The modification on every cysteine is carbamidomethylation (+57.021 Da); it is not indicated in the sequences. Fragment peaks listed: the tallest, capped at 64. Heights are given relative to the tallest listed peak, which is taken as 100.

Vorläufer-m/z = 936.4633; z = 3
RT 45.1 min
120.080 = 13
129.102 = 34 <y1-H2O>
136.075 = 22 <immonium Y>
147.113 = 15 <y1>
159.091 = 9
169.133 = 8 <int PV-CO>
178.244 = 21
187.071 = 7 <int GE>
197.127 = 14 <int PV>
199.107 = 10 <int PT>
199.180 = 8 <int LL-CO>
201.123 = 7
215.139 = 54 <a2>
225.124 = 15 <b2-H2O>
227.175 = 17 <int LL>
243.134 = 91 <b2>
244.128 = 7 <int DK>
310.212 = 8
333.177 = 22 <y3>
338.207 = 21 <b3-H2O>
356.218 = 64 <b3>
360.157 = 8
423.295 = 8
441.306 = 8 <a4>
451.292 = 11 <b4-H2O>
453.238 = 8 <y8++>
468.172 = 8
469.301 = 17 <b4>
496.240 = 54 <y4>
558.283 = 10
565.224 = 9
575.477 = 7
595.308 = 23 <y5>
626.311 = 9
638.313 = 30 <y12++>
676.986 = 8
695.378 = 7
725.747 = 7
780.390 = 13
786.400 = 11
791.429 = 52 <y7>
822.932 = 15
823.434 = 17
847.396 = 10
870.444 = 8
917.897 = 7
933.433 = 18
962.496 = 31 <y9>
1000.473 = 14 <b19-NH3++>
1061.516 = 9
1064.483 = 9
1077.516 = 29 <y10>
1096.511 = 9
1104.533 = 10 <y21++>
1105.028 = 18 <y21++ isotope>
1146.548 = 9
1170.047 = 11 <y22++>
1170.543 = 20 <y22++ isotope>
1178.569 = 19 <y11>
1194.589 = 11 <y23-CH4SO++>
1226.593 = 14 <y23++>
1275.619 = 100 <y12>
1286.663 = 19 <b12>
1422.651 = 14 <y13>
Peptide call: ELLLMSGVDKAEVM(ox)PTDGNPVVYGEK
Confidence in the match: 99%
Modifications: oxidation on M14; Formula: C122H199N29O42S2; Calculated mass: 2806.3769 Da; Mass error: -3.1 ppm; Backbone bonds with an ion: 16 of 25; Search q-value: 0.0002; Precursor neutral mass: 2806.368 Da

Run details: The biological source of the sample is Prevotella intermedia ATCC 25611 = DSM 20706. Experimental condition: strain: ATCC 25611; medium: brain-heart infusion and tryptic soy broth with hemin, vitamin K and cysteine; time: 24 h growth. Digestion of the proteins employed trypsin. The spectra come from Orbitrap Fusion Lumos, and fragmentation was by HCD.